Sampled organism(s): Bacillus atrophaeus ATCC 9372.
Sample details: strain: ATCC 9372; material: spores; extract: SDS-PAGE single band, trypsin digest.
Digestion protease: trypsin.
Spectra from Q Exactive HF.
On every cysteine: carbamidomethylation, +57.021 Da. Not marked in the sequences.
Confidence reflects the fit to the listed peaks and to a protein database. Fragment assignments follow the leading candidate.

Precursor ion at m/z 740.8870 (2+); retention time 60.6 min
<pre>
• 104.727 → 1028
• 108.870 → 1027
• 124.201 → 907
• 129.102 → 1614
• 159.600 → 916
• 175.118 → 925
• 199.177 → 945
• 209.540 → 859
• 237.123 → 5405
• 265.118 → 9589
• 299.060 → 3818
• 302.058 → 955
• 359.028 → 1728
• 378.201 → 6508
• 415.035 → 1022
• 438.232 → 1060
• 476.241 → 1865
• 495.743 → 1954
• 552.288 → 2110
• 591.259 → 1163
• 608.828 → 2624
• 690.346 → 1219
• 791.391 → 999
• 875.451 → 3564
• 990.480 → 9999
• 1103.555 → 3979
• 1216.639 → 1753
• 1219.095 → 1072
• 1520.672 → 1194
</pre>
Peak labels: 175.118 -> y1, 476.241 -> y4, 690.346 -> y6, 875.451 -> y8, 438.232 -> y8^2, 990.480 -> y9, 495.743 -> y9^2, 1103.555 -> y10, 552.288 -> y10^2, 1216.639 -> y11, 608.828 -> y11^2, 265.118 -> b2, 378.201 -> b3, 237.123 -> a2
Candidate peptides: {"TYLIN[+0.9840]GKVDEATR": "99%"}
Theoretical neutral mass: 1479.7569 Da; Matched intensity: 73%; Backbone bonds with an ion: 7 of 12; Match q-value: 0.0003; Organism: Bacillus atrophaeus; Observed mass: 1479.759 Da; Order not fixed by the main ion series: T1-Y2, G6-K7, V8-D9, E10-T12